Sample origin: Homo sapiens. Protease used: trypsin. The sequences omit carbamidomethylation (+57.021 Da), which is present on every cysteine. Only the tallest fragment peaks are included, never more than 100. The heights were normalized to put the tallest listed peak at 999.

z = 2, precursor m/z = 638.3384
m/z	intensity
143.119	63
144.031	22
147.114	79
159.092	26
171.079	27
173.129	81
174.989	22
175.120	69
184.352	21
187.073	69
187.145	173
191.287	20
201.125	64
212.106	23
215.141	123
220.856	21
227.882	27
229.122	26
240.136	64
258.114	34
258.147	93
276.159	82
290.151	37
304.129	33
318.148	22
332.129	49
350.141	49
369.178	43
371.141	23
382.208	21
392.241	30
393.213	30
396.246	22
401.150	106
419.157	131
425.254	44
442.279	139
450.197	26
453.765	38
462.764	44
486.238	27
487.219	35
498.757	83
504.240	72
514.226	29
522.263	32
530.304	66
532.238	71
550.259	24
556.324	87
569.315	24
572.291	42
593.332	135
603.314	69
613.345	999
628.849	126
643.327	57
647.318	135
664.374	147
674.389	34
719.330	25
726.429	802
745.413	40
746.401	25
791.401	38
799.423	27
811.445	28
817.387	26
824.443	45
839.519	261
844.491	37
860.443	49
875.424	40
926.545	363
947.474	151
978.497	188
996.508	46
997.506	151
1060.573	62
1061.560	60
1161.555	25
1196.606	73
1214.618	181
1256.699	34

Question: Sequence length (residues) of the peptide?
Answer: 12 residues in total.

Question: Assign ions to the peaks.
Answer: 175.120 y1 +R, 442.279 y4 +PVA, 556.324 y5 +N, 613.345 y6 +G, 726.429 y7 +I, 839.519 y8 +L, 926.545 y9 +S, 187.073 b2 +EG, 350.141 b3 +Y, 550.259 b5 +SL, 425.254 y4-NH3, 332.129 b3-H2O, 419.157 b4-H2O, 532.238 b5-H2O, 817.387 b8-NH3, 522.263 a5, 173.129 internal SL-CO, 201.125 internal SL, 212.106 internal NP, 382.208 internal IGNP

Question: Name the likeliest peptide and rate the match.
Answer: EGYSLIGNPVAR (99%)